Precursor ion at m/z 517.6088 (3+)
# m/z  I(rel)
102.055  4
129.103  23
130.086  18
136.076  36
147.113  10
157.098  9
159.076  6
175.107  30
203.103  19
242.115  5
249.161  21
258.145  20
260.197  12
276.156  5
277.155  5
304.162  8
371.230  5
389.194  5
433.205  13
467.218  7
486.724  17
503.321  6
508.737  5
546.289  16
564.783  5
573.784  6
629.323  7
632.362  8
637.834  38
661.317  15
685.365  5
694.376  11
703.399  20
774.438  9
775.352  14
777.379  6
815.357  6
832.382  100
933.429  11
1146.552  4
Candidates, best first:
- YLKENEAAEKVEK | 0.99
Mods: none | Formula: C68H111N17O24 | Precursor error: +3.7 ppm | Share of listed intensity explained: 48% | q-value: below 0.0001 | Source protein: 3-isopropylmalate dehydrogenase (leuB, Q6LZT4) | Position in protein: 286-298 | Species: Methanococcus maripaludis | Neutral mass: 1549.805 Da
Annotation:
imm. E: 102.055
y1-H2O: 129.103
y1-NH3: 130.086
imm. Y: 136.076
y1: 147.113
a2: 249.161
y2-H2O: 258.145
y2: 276.156
b2: 277.155
internal LKE: 371.230
b6(2+): 389.194
y4: 503.321
y10-H2O(2+): 564.783
y10(2+): 573.784
b11-H2O(2+): 629.323
y5: 632.362
y11(2+): 637.834
y12-H2O(2+): 685.365
y12(2+): 694.376
y6: 703.399
y7: 774.438
b6: 777.379
Further peaks fit a co-eluting peptide: TTGNDLEER, 2+, precursor 517.74. Ions: b2 203.103, y2 304.162, y3 433.205, y4 546.289, y5 661.317, y7 832.382, y8 933.429

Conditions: The study covers Nitratidesulfovibrio vulgaris str. Hildenborough and Methanococcus maripaludis S2. Proteolysis: trypsin. MS/MS on Orbitrap Exploris 480, fragmentation by HCD.